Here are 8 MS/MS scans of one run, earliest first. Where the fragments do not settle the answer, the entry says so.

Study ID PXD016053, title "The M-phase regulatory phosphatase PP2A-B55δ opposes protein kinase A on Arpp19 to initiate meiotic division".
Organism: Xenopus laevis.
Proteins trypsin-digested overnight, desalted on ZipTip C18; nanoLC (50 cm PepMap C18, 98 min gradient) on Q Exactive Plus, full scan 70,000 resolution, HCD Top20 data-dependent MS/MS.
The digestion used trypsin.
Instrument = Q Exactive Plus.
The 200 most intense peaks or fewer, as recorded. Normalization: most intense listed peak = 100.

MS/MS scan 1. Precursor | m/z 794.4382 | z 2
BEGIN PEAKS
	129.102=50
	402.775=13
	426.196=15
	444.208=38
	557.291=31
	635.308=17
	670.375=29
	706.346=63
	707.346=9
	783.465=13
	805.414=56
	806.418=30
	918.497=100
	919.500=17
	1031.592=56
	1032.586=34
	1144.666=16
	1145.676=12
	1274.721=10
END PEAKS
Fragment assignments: y6 = 635.308, y7 +A = 706.346, y8 +V = 805.414, y9 +I = 918.497, y11 +LI = 1144.666, b4 = 444.208, b5 +L = 557.291, b6 +I = 670.375, b7 +I = 783.465, b4-H2O = 426.196, y7+i = 707.346, y8+i = 806.418, y9+i = 919.500, y11+i = 1145.676
Suggested sequence: ADKELIIVATSASNR [0.90]

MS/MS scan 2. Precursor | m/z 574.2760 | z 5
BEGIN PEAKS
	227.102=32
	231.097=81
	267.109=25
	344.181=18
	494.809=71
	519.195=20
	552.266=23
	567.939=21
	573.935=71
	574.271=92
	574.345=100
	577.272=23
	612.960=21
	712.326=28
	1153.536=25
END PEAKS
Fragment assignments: y6 = 712.326, y10 = 1153.536, y10^2 = 577.272, b2 +TE = 231.097, b3 +I = 344.181, b5-H2O = 552.266, internal-PE = 227.102
Suggested sequence: TEIPELGGSEADATSQKPSEKPDESHK [0.60]; none of these [0.40]

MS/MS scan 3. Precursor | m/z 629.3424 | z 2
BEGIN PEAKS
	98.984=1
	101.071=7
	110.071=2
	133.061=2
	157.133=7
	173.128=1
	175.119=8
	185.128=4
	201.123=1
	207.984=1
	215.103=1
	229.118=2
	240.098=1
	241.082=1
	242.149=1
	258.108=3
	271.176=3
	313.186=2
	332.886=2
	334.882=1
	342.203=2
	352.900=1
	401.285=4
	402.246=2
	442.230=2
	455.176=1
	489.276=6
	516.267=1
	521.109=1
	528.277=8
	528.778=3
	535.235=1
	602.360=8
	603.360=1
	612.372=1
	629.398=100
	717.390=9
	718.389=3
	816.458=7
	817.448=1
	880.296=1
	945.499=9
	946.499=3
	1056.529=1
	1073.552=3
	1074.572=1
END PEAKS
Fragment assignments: y1 +R = 175.119, y3 +VQ = 402.246, y4 +S = 489.276, y5 +L = 602.360, y6 +D = 717.390, y7 +V = 816.458, y8 +E = 945.499, y9 +Q = 1073.552, b2 +AL = 185.128, b3 +Q = 313.186, b4 +E = 442.230, y9-NH3 = 1056.529, y9-H2O^2 = 528.277, a2 = 157.133, internal-LS-CO = 173.128, internal-LS = 201.123, internal-VD = 215.103, internal-EV = 229.118, internal-QE-H2O = 240.098, internal-LQ = 242.149, internal-QE = 258.108, Q immonium = 101.071, y9-H2O^2+i = 528.778, y5+i = 603.360, y6+i = 718.389, y8+i = 946.499
Suggested sequence: ALQEVDLSVQR [0.99]

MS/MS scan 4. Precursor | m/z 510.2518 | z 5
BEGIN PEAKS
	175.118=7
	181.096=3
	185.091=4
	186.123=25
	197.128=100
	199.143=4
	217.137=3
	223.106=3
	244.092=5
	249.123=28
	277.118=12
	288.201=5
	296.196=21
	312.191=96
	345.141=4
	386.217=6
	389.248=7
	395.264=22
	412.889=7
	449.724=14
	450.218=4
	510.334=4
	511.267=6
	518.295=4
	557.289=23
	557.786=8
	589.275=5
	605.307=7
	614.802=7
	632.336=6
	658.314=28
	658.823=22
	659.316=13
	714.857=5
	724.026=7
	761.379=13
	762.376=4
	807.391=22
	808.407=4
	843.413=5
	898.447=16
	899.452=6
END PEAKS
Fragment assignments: y1 +R = 175.118, y2 +L = 288.201, y3 +T = 389.248, y4 +E = 518.295, y5 +N = 632.336, y6 +E = 761.379, y7 +H = 898.447, y7^2 = 449.724, y9^2 +SK = 557.289, y10^2 +D = 614.802, y11^2 +S = 658.314, y12^2 +L = 714.857, y14^2 +QE = 843.413, y15^3 +K = 605.307, y18^3 +DQL = 724.026, b2 +FE = 277.118, y3-H2O^2 = 186.123, a2 = 249.123, internal-DQ = 244.092, internal-TDQ = 345.141, y9^2+i = 557.786, y6+i = 762.376, y7+i = 899.452
Suggested sequence: FETDQLKQELSDSKHENETLR [0.99]

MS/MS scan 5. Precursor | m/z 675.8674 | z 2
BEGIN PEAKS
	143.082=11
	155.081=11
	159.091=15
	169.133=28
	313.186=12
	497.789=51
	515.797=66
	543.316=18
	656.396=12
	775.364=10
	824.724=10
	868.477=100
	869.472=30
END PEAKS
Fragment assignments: y5 = 543.316, y6 +L = 656.396, y8 +PD = 868.477, b2 +AA = 143.082, internal-GP = 155.081
Suggested sequence: AASGPVPDLPEGIK [0.90]

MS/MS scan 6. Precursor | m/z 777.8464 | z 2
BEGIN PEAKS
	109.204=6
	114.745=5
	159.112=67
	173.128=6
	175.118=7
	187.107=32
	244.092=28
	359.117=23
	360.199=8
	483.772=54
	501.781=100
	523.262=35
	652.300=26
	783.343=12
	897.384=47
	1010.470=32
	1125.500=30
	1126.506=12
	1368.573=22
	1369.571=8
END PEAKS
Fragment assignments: y1 +R = 175.118, y3 +GQ = 360.199, y4 +Y = 523.262, y5 +E = 652.300, y6 +M = 783.343, y7 +N = 897.384, y8 +L = 1010.470, y9 +D = 1125.500, y11 +DQ = 1368.573, b2 +SV = 187.107, a2 = 159.112, internal-DQ = 244.092, internal-DQD = 359.117, y9+i = 1126.506, y11+i = 1369.571
Suggested sequence: SVDQDLNMEYGQR [0.99]

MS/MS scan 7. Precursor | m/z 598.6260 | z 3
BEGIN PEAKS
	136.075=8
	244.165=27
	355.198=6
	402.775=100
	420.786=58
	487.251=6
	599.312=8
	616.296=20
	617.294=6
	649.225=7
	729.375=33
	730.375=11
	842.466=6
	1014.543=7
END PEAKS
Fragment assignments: y2 +PK = 244.165, y4 +DQ = 487.251, y5 +E = 616.296, y6 +I = 729.375, y7 +I = 842.466, y9 +TA = 1014.543, y3-NH3 = 355.198, b5-H2O = 649.225, Y immonium = 136.075, y5+i = 617.294, y6+i = 730.375
Suggested sequence: EEMNYITAIIEDQPK [0.90]

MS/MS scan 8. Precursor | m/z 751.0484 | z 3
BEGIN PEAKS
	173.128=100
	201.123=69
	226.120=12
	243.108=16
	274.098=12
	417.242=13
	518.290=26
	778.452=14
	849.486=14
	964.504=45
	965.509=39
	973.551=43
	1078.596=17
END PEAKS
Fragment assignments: y4 = 417.242, y5 +T = 518.290, y7 +FL = 778.452, y8 +A = 849.486, y9 +D = 964.504, b2 +SI = 201.123, a2 = 173.128, internal-NQ = 243.108, y9+i = 965.509
Suggested sequence: SIVSADMDINQIDAFLTAQAK [0.90]